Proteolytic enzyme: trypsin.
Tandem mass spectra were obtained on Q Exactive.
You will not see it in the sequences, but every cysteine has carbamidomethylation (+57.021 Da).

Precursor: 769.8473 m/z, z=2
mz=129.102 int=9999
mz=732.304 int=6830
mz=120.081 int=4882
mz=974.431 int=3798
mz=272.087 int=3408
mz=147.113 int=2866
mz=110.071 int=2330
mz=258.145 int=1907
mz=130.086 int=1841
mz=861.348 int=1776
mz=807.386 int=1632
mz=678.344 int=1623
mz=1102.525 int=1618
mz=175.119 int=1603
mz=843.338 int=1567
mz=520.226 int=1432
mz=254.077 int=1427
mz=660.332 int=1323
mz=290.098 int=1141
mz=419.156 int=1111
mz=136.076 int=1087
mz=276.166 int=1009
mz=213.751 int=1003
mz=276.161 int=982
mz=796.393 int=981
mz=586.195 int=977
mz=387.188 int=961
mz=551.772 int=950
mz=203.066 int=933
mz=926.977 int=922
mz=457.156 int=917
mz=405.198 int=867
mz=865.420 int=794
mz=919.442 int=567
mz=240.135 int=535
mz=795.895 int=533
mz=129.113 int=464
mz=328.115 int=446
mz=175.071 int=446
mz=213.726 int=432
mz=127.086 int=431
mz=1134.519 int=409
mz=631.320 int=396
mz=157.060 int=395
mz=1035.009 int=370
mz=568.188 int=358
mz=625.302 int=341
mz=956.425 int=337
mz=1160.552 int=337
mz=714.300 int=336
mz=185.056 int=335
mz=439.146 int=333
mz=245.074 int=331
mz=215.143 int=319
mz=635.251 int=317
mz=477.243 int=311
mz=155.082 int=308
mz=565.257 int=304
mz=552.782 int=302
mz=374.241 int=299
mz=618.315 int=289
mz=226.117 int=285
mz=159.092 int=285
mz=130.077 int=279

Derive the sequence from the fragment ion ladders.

The precursor at m/z 769.8473, charge 2+, has a neutral mass of 1537.680 Da.

y ions: C-terminus first, starting mass water plus a proton (19.018):
y1 147.113: +128.095 = K
y3 405.198: +258.085 = a mass that would fit E + E
y4 520.226: +115.028 = D
y5 635.251: +115.025 = D
y6 732.304: +97.053 = P
y7 861.348: +129.044 = E
y8 974.431: +113.083 = L/I
y9 1102.525: +128.094 = K
Remainder from the last y ion to MH+: 436.16 = an unread stretch

In the b series, reading runs from the N-terminus and begins at a proton (1.007):
b2 203.066: +202.059 = maybe A + M, or D + S; order not shown
b3 290.098: +87.032 = S
b5 565.257: +275.159 = maybe F + K; order not shown
b6 678.344: +113.087 = L/I
b7 807.386: +129.042 = E

The complement of y 1102.525 lies 147.07 from b 290.098: F

Sequence with mass gaps: [gap 202.059]SFKLEPDD[gap 258.085]K. Mass does not tell L from I, so L stands for either.

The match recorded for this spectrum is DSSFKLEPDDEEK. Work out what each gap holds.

202.059 Da is DS, whose residues add up to 202.059.
258.085 Da is EE, whose residues add up to 258.085.
The peptide's calculated mass is 1537.678 Da.

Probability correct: 0.99
Ion assignments: 147.113: y1, 405.198: y3, 520.226: y4, 635.251: y5, 732.304: y6, 861.348: y7, 974.431: y8, 1102.525: y9, 551.772: y9(2+), 625.302: y10(2+), 203.066: b2, 290.098: b3, 565.257: b5, 678.344: b6, 807.386: b7, 129.102: y1-18, 130.086: y1-17, 258.145: y2-18, 387.188: y3-18, 714.300: y6-18, 843.338: y7-18, 956.425: y8-18, 185.056: b2-18, 272.087: b3-18, 419.156: b4-18, 660.332: b6-18, 175.071: a2, 328.115: internal-PDD, 457.156: internal-EPDD, 586.195: internal-PDDEE, 120.081: immonium F